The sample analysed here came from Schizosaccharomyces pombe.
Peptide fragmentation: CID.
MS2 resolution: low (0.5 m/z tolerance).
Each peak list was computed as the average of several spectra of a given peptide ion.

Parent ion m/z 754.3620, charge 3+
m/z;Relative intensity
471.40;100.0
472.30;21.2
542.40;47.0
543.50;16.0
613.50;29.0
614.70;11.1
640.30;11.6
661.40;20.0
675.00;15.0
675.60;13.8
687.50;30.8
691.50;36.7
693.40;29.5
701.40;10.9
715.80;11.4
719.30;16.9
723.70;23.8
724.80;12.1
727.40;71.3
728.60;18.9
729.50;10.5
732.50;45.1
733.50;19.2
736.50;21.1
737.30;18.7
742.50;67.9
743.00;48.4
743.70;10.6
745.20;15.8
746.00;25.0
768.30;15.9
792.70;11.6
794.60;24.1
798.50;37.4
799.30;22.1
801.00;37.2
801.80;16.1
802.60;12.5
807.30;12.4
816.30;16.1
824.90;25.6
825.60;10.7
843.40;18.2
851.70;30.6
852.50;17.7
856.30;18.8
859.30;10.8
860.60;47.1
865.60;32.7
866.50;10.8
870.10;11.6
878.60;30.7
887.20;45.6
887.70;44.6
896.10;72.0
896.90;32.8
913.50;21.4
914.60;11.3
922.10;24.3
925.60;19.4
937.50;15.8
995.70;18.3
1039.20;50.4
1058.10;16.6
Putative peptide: LASM[Oxidation]LESENKDNDANAAPLNK
P(correct): 0.99
PTMs: oxidation on M4
Formula: C92H153N27O37S
Theoretical neutral mass: 2260.0641 Da
Intensity explained: 47%
Bond coverage: 12 of 20
Protein match: Uncharacterized ABC transporter ATP-binding protein C825.01 (SPCC825.01, Q9USH9)
Residues: 207-227
Organism: Schizosaccharomyces pombe
Ions assigned: 471.40 = y4, 472.30 = y4 M+1, 542.40 = y5, 543.50 = y5 M+1, 613.50 = y6, 661.40 = b6, 675.00 = b12^2+, 727.40 = y7, 728.60 = y7 M+1, 732.50 = b13^2+, 798.50 = y8, 801.00 = y15^2+, 824.90 = b15^2+, 860.60 = b16^2+, 865.60 = y16^2+, 896.10 = b17^2+, 913.50 = y9, 914.60 = y9 M+1, 922.10 = y17^2+, 995.70 = y18^2+, 1039.20 = y19^2+, 1058.10 = b20^2+